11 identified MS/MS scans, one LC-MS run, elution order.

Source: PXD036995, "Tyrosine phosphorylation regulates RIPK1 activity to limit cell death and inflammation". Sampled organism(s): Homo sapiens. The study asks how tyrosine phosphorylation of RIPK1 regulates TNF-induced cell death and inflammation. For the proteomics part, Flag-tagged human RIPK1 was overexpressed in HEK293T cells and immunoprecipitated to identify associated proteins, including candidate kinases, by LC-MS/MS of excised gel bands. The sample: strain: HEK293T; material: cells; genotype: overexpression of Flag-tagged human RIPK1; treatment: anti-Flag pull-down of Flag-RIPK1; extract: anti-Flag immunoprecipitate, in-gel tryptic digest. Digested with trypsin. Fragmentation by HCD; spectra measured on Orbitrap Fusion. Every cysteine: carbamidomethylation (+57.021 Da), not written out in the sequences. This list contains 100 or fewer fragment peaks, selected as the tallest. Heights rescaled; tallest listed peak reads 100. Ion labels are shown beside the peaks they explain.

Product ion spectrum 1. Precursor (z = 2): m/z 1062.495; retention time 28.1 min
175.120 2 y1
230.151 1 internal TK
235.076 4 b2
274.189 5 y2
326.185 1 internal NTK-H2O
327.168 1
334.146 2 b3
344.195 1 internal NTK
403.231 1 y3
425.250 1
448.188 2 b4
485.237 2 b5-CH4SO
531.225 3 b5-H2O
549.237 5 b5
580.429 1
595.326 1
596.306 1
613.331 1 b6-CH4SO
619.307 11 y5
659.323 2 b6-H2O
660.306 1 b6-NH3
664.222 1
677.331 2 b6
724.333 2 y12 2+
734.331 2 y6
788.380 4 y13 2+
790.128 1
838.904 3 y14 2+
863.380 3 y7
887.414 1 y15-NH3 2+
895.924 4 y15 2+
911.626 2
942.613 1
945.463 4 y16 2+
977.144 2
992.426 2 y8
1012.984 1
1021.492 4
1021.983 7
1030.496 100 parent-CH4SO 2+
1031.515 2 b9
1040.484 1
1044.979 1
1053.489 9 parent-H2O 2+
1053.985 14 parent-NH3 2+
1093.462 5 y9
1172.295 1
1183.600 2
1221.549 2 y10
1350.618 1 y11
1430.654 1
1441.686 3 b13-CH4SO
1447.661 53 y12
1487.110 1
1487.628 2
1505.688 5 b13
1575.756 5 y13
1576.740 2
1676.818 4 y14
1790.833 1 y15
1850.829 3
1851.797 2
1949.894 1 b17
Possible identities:
1) SM[Oxidation]VNTKPEKTEEDSEEVR - very strong, 99%
Backbone bonds with an ion: 15 of 17 | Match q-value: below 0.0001 | Order taken from the database: S1-M2, S14-E15

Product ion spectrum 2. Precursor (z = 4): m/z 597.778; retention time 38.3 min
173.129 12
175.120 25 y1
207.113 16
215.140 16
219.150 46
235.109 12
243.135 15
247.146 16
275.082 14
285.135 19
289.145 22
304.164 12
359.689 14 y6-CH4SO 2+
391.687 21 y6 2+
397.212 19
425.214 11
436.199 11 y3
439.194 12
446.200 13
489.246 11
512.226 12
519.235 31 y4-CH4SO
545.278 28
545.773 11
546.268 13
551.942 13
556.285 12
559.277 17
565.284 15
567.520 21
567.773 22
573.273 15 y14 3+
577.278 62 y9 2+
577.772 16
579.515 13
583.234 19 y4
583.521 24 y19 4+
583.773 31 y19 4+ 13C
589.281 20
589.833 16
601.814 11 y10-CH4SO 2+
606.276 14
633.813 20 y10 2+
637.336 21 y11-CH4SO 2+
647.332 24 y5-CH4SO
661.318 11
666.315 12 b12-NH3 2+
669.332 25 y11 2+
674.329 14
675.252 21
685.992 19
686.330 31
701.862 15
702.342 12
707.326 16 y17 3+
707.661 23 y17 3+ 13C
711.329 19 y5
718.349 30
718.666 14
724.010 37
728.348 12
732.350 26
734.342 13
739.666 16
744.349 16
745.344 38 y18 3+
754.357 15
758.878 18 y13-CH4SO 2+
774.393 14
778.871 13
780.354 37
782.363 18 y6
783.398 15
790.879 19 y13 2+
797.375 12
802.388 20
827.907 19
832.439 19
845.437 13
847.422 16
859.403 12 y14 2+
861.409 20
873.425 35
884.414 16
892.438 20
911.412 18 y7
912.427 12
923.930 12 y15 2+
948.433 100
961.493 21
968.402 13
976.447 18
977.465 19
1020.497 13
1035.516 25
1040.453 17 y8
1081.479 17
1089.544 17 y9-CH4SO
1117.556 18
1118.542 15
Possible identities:
1) GPNCIEHNEALLEEAKM[Oxidation]M[Oxidation]NR - very strong, 99%
Backbone bonds with an ion: 16 of 19 | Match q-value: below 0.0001 | Order taken from the database: C4-I5, N8-E9, M18-N19

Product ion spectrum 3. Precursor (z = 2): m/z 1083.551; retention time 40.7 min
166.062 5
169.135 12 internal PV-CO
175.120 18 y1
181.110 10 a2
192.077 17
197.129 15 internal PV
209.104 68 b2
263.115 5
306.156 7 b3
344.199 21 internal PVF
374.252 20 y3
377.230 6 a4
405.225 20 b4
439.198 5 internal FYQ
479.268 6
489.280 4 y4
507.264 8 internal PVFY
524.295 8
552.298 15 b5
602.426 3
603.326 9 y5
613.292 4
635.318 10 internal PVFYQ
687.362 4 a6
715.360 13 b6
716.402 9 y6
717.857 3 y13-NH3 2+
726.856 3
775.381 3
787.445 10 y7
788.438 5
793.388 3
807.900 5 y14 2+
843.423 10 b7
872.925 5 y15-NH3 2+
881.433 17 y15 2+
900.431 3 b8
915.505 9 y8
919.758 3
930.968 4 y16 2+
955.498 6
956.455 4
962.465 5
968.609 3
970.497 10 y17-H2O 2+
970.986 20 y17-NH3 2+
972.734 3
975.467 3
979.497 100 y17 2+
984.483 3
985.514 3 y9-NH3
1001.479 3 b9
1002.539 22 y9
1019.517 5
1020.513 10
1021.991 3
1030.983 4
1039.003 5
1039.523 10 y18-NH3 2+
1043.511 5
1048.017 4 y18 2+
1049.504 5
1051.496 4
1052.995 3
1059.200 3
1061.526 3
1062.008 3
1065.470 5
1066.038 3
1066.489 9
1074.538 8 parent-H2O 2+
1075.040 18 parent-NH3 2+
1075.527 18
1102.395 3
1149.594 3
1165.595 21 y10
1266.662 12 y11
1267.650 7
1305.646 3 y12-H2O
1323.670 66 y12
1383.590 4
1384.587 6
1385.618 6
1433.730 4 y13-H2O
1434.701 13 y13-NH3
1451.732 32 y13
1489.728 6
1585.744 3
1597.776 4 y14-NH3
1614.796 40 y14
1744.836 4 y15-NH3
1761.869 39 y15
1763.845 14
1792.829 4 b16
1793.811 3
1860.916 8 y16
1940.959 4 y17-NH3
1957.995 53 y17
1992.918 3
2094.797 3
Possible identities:
1) AHPVFYQGTYSQALNDAKR - very strong, 99%
Backbone bonds with an ion: 17 of 18 | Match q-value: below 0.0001 | Order taken from the database: A17-K18

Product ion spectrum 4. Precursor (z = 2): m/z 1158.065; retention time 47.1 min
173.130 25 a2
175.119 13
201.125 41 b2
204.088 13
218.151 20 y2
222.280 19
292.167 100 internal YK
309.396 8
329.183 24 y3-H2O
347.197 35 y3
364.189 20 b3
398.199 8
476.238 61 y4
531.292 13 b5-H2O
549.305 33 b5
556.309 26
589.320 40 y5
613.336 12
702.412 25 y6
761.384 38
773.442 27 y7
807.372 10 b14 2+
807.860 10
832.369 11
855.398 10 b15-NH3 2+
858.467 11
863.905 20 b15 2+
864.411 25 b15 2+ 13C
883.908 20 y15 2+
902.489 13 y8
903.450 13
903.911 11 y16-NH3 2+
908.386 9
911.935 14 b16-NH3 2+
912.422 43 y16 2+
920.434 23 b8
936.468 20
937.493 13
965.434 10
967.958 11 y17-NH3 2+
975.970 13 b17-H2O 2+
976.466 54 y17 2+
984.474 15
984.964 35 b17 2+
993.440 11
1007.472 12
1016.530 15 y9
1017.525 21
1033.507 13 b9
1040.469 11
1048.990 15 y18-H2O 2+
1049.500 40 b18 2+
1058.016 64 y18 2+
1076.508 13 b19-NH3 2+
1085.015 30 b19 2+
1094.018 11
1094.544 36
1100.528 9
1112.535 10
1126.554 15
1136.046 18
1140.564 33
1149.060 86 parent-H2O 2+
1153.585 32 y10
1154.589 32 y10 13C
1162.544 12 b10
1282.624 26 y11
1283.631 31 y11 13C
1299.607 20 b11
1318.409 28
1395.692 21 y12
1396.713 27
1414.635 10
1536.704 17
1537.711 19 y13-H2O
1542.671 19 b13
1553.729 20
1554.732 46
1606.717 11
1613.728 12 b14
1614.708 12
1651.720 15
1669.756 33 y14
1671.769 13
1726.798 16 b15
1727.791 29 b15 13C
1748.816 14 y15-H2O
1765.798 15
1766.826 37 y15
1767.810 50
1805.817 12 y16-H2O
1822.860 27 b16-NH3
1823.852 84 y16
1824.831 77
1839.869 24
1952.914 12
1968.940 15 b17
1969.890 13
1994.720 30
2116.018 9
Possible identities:
1) TVYKGPNCIEHNEALLEEAK - strong, 90%
Backbone bonds with an ion: 17 of 19 | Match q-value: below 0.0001 | Order taken from the database: T1-V2, N7-C8

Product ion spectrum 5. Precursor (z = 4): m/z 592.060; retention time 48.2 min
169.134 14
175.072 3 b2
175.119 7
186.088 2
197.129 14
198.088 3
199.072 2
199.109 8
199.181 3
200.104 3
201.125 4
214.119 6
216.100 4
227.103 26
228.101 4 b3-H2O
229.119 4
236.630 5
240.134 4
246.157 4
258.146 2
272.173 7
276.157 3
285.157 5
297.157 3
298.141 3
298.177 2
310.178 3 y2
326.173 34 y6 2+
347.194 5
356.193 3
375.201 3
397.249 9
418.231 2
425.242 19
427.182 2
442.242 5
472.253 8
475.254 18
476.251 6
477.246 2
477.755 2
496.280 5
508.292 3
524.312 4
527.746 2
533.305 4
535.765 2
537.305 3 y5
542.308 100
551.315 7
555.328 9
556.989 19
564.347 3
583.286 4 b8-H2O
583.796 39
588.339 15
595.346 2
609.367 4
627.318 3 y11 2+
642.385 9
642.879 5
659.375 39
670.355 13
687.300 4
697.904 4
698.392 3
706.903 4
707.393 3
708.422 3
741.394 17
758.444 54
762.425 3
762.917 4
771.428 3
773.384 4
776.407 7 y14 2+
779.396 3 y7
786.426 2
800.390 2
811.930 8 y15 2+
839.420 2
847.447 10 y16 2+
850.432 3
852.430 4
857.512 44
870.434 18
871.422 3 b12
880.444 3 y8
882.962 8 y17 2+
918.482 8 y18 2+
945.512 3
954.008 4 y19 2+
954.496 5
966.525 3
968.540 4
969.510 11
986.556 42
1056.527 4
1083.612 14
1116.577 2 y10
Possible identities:
1) SSAAAAAAAAAGQIHHVTQNGGLYK - strong, 90%
Backbone bonds with an ion: 15 of 24 | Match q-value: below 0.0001 | Order taken from the database: Q13-I14, H16-V17, G21-L23, Y24-K25
Likely also present: VPEVVALGAAEK [z=2] - b2 197.129; y2 276.157; y3 347.194; y4 418.231; b4 425.242; y5 475.254; b5 524.312; y6 588.339; b6 595.346; y7 659.375; y8 758.444; y9 857.512; y10 986.556; y11 1083.612

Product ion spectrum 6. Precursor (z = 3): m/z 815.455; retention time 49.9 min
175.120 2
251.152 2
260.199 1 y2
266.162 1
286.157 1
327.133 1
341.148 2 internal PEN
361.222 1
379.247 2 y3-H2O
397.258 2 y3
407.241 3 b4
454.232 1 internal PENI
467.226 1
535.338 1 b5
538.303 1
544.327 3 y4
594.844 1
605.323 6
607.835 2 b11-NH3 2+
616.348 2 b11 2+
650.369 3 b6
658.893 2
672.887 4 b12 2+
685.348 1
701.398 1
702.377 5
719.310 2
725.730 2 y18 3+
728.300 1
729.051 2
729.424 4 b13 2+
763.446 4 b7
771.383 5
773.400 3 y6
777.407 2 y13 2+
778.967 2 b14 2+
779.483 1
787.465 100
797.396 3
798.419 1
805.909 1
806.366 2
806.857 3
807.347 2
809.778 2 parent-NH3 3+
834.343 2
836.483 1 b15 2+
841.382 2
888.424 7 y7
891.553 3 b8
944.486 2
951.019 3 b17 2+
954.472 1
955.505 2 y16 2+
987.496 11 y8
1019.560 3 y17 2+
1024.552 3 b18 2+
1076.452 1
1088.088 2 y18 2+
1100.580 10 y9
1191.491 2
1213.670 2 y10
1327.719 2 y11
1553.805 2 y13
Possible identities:
1) GVIHKDLKPENILVDNDFHIK - very strong, 99%
Backbone bonds with an ion: 15 of 20 | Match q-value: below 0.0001 | Order taken from the database: G1-I3, P9-E10, N16-D17, I20-K21

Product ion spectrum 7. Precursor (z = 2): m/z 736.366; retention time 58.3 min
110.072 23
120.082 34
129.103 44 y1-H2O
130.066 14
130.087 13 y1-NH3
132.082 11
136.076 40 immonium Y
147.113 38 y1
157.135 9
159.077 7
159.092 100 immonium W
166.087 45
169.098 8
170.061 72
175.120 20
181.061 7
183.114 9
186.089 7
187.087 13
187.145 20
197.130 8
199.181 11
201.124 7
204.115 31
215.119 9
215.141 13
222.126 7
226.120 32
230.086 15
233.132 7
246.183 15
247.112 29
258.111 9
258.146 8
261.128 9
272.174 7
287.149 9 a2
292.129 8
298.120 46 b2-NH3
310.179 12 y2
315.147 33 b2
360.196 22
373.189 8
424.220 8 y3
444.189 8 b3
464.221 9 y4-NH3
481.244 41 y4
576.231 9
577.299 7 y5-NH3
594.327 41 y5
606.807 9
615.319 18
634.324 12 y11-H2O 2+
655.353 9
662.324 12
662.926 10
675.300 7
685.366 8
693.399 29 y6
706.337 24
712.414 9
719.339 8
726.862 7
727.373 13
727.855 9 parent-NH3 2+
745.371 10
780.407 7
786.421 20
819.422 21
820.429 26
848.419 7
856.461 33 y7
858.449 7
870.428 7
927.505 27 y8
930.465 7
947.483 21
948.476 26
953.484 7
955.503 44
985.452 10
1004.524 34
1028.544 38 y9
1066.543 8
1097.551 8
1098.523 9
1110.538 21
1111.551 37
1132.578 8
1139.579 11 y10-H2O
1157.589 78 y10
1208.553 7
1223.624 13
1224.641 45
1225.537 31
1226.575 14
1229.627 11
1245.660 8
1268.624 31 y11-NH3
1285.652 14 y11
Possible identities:
1) WQETAYVLGNYK - very strong, 99%
Backbone bonds with an ion: 11 of 11 | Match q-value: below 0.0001 | Order taken from the database: none

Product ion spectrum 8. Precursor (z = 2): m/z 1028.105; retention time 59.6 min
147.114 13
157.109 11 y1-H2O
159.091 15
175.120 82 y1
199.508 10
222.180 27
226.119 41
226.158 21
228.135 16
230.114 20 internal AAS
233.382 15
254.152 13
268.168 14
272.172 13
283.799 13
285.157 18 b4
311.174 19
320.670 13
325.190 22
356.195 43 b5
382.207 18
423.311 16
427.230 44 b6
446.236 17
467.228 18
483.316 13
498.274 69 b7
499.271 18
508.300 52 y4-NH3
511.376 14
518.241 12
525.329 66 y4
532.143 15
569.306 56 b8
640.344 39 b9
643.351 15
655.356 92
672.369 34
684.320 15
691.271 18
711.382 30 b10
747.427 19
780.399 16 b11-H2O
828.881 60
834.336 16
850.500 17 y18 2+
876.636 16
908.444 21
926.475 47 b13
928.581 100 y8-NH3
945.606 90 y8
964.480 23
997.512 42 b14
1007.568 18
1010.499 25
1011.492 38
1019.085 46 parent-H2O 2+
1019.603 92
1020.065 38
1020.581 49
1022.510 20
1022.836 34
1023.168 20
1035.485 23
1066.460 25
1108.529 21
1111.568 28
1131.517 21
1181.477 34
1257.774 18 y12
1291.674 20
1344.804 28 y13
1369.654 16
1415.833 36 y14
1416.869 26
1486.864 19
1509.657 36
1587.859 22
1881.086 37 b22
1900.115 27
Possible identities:
1) AAAAAAAAAASGAAIPPLIPPRR - very strong, 99%
Backbone bonds with an ion: 13 of 22 | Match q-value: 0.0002 | Order taken from the database: G12-A13, P16-I19, P20-R22

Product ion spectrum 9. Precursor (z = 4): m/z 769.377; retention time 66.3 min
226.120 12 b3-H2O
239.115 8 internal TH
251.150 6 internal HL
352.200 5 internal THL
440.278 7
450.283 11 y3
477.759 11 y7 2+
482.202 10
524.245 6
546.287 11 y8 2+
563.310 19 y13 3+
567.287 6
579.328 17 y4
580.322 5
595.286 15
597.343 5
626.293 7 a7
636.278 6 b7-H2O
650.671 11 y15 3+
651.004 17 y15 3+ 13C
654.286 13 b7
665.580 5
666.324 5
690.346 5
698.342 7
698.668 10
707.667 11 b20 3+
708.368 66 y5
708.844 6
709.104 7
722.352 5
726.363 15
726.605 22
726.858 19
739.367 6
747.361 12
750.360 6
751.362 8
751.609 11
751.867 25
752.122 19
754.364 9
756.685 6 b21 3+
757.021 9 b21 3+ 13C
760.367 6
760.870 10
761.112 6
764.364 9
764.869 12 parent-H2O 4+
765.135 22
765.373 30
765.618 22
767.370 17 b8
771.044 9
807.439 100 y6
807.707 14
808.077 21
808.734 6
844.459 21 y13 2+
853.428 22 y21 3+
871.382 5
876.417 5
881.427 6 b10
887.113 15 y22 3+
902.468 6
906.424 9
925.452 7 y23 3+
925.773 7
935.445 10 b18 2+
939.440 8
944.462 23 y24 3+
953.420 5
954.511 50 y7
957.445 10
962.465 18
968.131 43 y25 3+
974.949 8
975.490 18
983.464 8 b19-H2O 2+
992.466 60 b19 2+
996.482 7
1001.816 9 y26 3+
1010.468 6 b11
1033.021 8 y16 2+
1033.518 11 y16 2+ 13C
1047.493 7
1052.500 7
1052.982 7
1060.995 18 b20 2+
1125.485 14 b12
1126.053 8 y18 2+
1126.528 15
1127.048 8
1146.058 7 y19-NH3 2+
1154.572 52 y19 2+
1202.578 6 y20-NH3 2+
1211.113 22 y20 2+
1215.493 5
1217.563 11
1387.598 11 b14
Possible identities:
1) ATAGDTHLGGEDFDNRLVNHFVEEFKR - very strong, 99%
Backbone bonds with an ion: 20 of 26 | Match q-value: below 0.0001 | Order taken from the database: F13-D14, N15-V18, F25-R27

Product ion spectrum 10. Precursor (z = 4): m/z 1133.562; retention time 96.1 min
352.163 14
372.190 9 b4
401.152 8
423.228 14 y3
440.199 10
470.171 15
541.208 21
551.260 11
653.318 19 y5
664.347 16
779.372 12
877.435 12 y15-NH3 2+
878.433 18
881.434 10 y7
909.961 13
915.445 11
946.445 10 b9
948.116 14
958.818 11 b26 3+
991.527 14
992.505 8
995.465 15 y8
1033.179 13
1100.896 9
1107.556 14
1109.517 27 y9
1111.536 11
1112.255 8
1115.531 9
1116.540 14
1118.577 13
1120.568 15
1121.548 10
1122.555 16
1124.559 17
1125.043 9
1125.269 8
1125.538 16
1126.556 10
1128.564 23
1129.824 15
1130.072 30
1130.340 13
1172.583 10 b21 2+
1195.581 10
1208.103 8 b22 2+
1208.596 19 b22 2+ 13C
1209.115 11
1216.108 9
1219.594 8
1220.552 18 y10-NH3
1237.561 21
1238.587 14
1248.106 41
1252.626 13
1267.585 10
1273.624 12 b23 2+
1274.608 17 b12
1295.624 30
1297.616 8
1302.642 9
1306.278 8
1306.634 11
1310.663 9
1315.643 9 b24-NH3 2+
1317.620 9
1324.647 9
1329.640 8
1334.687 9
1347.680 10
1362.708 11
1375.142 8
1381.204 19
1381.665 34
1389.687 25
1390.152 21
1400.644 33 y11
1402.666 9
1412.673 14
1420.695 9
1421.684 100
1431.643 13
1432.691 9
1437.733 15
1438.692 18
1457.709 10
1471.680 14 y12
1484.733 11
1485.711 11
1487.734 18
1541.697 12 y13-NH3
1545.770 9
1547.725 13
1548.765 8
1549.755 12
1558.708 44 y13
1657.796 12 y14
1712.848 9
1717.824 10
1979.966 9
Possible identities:
1) SGINPFDSQEAKPYKNDPEILAMTNLVSAYQNNDITEFEK - strong, 90%
Backbone bonds with an ion: 15 of 39 | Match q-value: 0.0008 | Order taken from the database: S1-N4, P5-Q9, E10-K12, P13-L21, T24-L26, Y30-Q31, D34-I35, T36-E37, F38-K40

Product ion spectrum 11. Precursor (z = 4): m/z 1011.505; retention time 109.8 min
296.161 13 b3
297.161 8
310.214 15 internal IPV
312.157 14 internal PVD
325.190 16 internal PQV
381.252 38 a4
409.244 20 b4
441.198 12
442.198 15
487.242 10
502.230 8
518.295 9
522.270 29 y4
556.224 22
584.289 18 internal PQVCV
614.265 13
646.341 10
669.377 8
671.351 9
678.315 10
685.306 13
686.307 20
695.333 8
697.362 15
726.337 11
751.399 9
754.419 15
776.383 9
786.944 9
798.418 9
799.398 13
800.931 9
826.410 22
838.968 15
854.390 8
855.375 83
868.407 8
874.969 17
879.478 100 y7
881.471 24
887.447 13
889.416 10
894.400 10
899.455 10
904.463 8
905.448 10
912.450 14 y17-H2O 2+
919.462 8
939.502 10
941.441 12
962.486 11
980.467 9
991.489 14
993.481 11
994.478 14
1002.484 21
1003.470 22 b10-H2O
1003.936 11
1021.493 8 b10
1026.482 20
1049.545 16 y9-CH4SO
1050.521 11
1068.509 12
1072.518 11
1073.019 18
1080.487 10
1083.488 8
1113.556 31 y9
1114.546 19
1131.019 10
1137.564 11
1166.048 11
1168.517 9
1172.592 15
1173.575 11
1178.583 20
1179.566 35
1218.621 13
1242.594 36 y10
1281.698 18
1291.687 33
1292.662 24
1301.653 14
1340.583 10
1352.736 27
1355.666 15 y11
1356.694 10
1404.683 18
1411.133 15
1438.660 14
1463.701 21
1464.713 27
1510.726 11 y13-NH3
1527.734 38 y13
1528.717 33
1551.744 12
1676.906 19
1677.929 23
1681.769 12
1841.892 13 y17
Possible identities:
1) [Gln->pyro-Glu]-QALIPVDEDGLEPQVCVIELGGTVGDIESM[Oxidation]PFIEAFR - strong, 90%
Backbone bonds with an ion: 10 of 36 | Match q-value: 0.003 | Order taken from the database: Q1-L3, P5-G10, L11-L20, G21-V24, G25-D26, S29-M30, P31-I33, E34-R37